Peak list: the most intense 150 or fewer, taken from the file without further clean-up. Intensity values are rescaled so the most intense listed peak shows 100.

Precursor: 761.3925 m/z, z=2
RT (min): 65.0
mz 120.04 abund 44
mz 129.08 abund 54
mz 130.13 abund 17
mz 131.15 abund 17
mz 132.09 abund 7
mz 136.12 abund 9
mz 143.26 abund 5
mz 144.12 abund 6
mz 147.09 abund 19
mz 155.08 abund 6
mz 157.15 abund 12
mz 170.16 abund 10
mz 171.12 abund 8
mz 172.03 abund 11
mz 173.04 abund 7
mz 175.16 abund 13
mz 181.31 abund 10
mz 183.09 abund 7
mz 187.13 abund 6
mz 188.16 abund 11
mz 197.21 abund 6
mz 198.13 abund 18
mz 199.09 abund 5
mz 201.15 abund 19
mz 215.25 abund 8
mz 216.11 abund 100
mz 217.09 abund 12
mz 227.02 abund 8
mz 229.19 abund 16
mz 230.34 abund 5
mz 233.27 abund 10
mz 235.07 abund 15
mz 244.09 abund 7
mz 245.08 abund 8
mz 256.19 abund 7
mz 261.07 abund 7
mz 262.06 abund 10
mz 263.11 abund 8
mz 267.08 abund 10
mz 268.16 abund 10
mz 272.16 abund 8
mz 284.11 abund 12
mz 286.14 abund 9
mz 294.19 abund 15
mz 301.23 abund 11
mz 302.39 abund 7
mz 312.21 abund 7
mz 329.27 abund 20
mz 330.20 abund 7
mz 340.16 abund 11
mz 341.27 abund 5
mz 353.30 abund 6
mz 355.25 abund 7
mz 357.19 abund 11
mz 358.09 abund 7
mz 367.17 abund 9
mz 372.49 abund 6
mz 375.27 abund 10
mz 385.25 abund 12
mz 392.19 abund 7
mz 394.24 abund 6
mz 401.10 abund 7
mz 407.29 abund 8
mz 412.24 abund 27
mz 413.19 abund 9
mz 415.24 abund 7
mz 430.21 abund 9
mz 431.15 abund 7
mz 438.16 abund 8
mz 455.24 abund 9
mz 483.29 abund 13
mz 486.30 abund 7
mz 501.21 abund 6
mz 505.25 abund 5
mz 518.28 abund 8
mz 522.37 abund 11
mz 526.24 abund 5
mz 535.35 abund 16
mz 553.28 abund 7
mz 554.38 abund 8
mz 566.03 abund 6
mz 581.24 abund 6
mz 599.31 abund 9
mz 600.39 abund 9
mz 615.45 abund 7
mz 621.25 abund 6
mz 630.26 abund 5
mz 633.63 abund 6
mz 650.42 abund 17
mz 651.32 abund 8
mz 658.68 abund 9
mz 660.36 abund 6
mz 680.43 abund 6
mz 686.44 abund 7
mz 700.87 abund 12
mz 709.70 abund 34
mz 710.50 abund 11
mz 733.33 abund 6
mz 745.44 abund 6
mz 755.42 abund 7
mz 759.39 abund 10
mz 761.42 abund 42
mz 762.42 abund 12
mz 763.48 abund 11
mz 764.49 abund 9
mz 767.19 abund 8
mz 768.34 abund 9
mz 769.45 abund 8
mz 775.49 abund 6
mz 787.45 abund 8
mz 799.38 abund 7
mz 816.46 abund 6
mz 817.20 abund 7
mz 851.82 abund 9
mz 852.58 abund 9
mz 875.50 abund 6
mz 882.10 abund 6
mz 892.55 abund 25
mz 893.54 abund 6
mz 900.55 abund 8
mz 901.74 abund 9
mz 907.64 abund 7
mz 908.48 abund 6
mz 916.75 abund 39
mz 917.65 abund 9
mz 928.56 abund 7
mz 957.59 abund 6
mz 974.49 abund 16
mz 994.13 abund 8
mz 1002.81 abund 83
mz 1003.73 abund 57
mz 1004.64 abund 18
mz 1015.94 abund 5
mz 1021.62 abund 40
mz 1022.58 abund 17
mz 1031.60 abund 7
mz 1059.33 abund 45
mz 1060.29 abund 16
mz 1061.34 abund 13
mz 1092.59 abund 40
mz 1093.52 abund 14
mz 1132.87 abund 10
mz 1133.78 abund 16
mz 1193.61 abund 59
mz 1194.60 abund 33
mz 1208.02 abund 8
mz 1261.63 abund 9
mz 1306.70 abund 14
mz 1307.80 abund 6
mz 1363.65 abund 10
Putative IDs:
  (cam)-TGLTAEEIDQLFK - leaning
What each peak is:
120.04  Imm-F
129.08  y1-H2O+
131.15  a1+
147.09  y1+
188.16  a2+
198.13  b2-H2O+
216.11  b2+
294.19  y2+
301.23  a3+
329.27  b3+
407.29  y3+
412.24  b4-H2O+
413.19  b4-H2O+ iso1
430.21  b4+
483.29  b5-H2O+
501.21  b5+
535.35  y4+
630.26  b6+
650.42  y5+
651.32  y5+ iso1
745.44  y6-H2O+
763.48  y6+
875.50  y7-NH3+
892.55  y7+
893.54  y7+ iso1
1021.62  y8+
1022.58  y8+ iso1
1092.59  y9+
1093.52  y9+ iso1
1193.61  y10+
1194.60  y10+ iso1
1306.70  y11+
1307.80  y11+ iso1
1363.65  y12+

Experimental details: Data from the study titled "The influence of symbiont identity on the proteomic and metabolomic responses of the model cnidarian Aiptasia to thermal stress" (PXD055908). Species: Exaiptasia diaphana. The sample was digested using trypsin. The mass spectrometer used was Orbitrap Fusion Lumos, with HCD as the fragmentation method. Fragments were measured at unit resolution, so match them within 0.5 m/z.